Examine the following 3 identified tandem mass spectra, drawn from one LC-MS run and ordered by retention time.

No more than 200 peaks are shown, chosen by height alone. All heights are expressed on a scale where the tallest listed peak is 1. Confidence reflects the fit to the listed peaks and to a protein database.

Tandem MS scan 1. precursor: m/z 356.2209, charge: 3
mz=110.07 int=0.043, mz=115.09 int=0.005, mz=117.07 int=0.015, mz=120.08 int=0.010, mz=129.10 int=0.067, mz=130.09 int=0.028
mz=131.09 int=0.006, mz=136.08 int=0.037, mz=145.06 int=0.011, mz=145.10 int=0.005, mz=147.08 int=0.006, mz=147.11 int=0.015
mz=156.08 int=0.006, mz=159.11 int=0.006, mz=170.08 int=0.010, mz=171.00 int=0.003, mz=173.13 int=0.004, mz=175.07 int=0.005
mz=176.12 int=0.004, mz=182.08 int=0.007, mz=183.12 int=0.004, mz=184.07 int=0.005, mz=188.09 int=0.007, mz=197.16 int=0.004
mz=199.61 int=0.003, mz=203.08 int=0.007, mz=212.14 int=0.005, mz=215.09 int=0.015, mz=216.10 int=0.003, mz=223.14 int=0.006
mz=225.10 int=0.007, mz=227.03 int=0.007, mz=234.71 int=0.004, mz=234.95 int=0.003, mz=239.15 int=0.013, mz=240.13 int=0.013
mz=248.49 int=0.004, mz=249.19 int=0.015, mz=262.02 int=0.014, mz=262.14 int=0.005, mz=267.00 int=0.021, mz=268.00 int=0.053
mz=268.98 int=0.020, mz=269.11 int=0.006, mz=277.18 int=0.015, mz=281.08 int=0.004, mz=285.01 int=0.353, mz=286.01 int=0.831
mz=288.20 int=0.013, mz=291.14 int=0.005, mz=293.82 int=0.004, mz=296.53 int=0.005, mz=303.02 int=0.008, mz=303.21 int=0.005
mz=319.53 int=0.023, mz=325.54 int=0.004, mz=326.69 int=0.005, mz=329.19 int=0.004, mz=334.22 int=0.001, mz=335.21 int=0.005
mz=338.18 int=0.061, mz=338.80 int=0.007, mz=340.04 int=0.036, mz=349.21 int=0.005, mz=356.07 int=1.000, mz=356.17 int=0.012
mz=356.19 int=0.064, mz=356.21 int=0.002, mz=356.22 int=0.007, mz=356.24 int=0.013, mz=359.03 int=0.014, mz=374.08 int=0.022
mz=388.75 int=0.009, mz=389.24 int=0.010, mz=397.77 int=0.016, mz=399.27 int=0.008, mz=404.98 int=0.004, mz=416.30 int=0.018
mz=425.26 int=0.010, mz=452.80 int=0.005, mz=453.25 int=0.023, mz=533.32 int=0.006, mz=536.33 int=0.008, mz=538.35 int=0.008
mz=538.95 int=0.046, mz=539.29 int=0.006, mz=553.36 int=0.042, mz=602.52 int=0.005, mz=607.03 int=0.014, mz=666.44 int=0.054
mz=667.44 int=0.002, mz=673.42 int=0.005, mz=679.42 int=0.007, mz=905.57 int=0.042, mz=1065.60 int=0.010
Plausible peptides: {"GSQKIHLRK": "90%"}
Monoisotopic mass: 1065.6407 Da
Precursor mass error: +0.1 ppm
What each peak is:
| m/z | ion |
|---|---|
| 147.11 | y1 |
| 303.21 | y2 |
| 416.30 | y3 |
| 553.36 | y4 |
| 277.18 | y4++ |
| 666.44 | y5 |
| 397.77 | y6++ |
| 145.06 | b2 |
| 129.10 | y1-H2O |
| 130.09 | y1-NH3 |
| 399.27 | y3-NH3 |
| 536.33 | y4-NH3 |
| 905.57 | y7-NH3 |
| 117.07 | a2 |
| 356.22 | precursor+++ |
| 110.07 | imm H |
| 131.09 | y1-NH3 M+1 |
| 667.44 | y5 M+1 |

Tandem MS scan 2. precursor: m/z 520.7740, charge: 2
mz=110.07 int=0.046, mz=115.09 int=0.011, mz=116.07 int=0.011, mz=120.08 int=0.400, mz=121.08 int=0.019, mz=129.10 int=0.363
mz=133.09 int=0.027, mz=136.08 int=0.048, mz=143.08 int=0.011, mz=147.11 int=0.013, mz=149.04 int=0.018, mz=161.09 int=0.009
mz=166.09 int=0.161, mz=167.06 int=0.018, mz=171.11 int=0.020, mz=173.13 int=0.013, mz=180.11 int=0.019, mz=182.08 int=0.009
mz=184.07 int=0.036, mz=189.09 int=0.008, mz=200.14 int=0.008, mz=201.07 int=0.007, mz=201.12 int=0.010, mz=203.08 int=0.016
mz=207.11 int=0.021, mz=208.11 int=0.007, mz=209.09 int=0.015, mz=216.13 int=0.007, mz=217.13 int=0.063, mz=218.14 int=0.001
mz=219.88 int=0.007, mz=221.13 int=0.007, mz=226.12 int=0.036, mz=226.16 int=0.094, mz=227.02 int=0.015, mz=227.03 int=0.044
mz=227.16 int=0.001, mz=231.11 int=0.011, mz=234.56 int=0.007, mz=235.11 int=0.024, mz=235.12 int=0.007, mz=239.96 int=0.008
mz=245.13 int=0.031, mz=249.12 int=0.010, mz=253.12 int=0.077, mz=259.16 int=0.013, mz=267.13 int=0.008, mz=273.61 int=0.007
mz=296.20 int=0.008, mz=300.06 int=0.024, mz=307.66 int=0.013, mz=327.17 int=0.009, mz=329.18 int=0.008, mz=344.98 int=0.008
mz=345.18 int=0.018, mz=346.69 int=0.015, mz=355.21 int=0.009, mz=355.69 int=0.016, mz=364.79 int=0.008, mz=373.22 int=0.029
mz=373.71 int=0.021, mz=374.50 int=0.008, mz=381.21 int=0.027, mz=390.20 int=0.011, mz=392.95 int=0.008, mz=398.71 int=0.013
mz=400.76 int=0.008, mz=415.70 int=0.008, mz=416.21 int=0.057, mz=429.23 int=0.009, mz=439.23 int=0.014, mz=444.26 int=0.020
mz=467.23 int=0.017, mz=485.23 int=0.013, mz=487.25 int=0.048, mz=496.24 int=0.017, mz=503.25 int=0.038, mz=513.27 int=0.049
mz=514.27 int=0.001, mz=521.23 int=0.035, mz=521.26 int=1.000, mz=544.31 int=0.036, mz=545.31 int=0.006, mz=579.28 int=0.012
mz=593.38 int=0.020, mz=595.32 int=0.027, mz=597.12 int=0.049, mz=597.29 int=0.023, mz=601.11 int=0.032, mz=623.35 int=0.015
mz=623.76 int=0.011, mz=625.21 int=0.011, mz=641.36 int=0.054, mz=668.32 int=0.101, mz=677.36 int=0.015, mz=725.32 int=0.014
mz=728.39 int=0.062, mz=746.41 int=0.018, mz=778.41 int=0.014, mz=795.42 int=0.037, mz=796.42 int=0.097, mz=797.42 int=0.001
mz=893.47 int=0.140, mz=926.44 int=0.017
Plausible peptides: {"FPKATDKSF": "99%"}
Monoisotopic mass: 1039.5338 Da
Precursor mass error: -0.4 ppm
What each peak is:
| m/z | ion |
|---|---|
| 166.09 | y1 |
| 253.12 | y2 |
| 381.21 | y3 |
| 496.24 | y4 |
| 597.29 | y5 |
| 668.32 | y6 |
| 796.42 | y7 |
| 398.71 | y7++ |
| 893.47 | y8 |
| 245.13 | b2 |
| 373.22 | b3 |
| 444.26 | b4 |
| 235.11 | y2-H2O |
| 579.28 | y5-H2O |
| 778.41 | y7-H2O |
| 390.20 | y7-NH3++ |
| 355.21 | b3-H2O |
| 429.23 | b8-H2O++ |
| 217.13 | a2 |
| 200.14 | int. KA |
| 216.13 | int. KS |
| 226.16 | int. PK |
| 327.17 | int. TDK-H2O |
| 345.18 | int. TDK |
| 416.21 | int. KATD |
| 513.27 | int. PKATD |
| 641.36 | int. PKATDK |
| 120.08 | imm F |
| 121.08 | imm F M+1 |
| 218.14 | a2 M+1 |
| 227.16 | int. PK M+1 |
| 514.27 | int. PKATD M+1 |
| 797.42 | y7 M+1 |

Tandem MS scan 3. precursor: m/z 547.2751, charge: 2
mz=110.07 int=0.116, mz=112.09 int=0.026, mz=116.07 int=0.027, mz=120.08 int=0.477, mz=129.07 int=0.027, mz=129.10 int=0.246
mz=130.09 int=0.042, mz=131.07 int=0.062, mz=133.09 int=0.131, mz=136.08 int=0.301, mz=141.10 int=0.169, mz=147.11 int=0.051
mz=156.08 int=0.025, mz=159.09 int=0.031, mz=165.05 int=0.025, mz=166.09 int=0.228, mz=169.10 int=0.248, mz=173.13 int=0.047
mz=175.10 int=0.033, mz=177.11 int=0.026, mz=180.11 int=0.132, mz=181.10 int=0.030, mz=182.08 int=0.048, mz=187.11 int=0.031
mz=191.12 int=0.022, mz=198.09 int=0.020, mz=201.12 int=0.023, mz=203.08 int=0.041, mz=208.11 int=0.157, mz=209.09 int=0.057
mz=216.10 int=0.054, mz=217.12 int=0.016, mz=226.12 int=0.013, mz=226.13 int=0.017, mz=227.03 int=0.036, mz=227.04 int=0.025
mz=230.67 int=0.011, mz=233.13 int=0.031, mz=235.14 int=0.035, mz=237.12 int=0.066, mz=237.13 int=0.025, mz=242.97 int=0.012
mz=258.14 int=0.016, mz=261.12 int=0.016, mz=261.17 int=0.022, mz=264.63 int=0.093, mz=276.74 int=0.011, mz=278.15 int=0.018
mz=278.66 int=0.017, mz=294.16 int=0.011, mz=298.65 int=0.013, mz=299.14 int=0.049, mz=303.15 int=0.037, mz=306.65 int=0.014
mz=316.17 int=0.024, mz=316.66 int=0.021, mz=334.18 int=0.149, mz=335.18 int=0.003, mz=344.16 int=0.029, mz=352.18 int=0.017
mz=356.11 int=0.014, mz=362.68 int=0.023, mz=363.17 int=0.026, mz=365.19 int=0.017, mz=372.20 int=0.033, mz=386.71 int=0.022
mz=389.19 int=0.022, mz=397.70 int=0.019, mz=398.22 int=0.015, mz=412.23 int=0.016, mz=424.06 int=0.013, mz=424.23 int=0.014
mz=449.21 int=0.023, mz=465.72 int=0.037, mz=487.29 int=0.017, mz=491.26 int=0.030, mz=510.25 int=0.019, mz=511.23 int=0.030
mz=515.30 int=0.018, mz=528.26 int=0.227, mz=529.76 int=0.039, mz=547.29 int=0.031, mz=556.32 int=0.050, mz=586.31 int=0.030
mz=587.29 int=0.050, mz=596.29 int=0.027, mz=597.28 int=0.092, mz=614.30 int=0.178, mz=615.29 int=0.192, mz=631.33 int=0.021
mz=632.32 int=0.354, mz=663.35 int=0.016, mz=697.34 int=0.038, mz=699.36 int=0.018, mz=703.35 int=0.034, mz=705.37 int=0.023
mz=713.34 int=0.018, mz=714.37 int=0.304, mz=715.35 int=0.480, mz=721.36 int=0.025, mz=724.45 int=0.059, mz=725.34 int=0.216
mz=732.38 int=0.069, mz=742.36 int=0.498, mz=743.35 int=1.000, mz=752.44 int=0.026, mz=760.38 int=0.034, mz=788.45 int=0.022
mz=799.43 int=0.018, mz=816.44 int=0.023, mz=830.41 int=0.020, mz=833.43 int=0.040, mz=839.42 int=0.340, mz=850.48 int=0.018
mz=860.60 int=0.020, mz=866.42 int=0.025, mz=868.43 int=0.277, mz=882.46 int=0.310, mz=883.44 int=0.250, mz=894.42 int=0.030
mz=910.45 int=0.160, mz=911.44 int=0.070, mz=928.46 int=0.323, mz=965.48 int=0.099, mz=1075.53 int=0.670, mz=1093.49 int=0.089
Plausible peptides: {"QPYRSQPAF": "99%"}
Monoisotopic mass: 1092.5352 Da
Precursor mass error: +0.4 ppm
What each peak is:
| m/z | ion |
|---|---|
| 166.09 | y1 |
| 237.12 | y2 |
| 334.18 | y3 |
| 705.37 | y6 |
| 868.43 | y7 |
| 965.48 | y8 |
| 226.12 | b2 |
| 632.32 | b5 |
| 316.66 | b5++ |
| 760.38 | b6 |
| 928.46 | b8 |
| 208.11 | b2-H2O |
| 209.09 | b2-NH3 |
| 528.26 | b4-NH3 |
| 264.63 | b4-NH3++ |
| 614.30 | b5-H2O |
| 615.29 | b5-NH3 |
| 742.36 | b6-H2O |
| 743.35 | b6-NH3 |
| 839.42 | b7-H2O |
| 910.45 | b8-H2O |
| 911.44 | b8-NH3 |
| 732.38 | a6 |
| 141.10 | int. PA-CO |
| 169.10 | int. PA |
| 198.09 | int. SQ-H2O |
| 216.10 | int. SQ |
| 233.13 | int. PY-CO |
| 261.12 | int. PY |
| 372.20 | int. RSQ |
| 112.09 | imm R-NH3 |
| 120.08 | imm F |
| 136.08 | imm Y |
| 335.18 | y3 M+1 |

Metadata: Organism: Homo sapiens. The sample: material: lung tumor tissue; clinical group: non-small cell lung carcinoma; extract: MHC class I immunoprecipitation (W6/32), eluted peptides. Digestion enzyme: none used. Mass spectrometer: orbitrap.